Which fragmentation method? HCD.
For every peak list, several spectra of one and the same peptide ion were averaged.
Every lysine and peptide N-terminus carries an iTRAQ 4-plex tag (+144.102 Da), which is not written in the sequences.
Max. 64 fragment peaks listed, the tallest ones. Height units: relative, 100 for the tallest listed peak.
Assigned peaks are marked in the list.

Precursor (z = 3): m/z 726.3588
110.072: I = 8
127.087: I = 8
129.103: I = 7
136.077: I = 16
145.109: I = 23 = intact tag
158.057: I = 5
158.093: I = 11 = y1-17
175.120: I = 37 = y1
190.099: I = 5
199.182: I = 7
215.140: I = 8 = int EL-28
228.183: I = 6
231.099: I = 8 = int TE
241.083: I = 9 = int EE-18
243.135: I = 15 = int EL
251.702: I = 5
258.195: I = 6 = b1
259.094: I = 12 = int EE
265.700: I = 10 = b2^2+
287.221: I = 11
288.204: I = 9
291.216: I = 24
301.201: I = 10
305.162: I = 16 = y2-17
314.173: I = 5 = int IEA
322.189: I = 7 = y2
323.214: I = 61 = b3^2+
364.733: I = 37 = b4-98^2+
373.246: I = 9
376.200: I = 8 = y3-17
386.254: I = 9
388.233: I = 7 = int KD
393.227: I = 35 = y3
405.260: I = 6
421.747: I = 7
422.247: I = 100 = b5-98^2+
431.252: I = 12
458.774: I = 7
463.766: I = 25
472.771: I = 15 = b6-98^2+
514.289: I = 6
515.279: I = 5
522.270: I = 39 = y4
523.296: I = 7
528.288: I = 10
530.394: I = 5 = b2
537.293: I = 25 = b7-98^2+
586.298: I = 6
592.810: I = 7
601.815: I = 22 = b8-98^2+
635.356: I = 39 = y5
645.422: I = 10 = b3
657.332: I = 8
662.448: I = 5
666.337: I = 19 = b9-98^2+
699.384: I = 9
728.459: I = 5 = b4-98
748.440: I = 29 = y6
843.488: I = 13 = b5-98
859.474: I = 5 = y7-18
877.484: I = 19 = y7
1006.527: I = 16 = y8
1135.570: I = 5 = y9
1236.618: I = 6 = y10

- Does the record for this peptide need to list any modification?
  Yes. Modification(s): phosphorylation on T4.

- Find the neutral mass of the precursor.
  It is 2176.055 Da, since (m/z − 1.00728) × 3 gives that value.

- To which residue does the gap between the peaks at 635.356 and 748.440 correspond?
  Spacing 113.084 -> leucine or isoleucine (L/I), residue mass 113.084.

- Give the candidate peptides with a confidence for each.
  #1 LKDT(ph)DTEEELIEAFR	95%

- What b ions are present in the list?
  b1, b2 and b3.

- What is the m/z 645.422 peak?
  The ion b3 accounts for m/z 645.422: the first 3 residues (LKD), charge 1+.

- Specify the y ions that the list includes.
  y1, y2, y3, y4, y5, y6, y7, y8, y9 and y10.